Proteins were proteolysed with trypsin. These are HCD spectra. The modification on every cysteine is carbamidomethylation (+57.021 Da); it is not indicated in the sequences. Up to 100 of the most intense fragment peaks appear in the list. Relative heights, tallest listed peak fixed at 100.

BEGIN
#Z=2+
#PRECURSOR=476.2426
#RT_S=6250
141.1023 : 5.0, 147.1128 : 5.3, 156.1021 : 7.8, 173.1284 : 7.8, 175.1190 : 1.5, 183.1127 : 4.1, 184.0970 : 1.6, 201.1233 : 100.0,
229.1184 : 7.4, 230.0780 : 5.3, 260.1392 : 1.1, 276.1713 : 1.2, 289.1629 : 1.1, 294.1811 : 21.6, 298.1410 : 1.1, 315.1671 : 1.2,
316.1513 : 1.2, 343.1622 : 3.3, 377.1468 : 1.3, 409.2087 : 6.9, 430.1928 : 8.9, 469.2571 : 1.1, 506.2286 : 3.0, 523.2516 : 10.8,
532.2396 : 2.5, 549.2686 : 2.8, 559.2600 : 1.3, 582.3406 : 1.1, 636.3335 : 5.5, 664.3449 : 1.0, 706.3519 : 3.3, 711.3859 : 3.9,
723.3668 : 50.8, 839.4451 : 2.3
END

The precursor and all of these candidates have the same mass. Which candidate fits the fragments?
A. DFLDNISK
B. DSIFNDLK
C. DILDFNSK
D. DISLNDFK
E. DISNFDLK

Candidate D.

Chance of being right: 99%
Explained peaks: 147.11 [y1]; 201.12 [a2]; 229.12 [b2]; 230.08 [internal ND]; 276.17 [y2-18]; 294.18 [y2]; 298.14 [b3-18]; 315.17 [internal SLN]; 316.15 [b3]; 343.16 [internal LND]; 377.15 [internal NDF]; 409.21 [y3]; 430.19 [internal SLND]; 506.23 [y4-17]; 523.25 [y4]; 636.33 [y5]; 723.37 [y6]
Apparently also in the isolation window: IQELFFR/2 at m/z 476.77, with 175.12 [y1]; 469.26 [y3]; 582.34 [y4]; 711.39 [y5]; 839.45 [y6]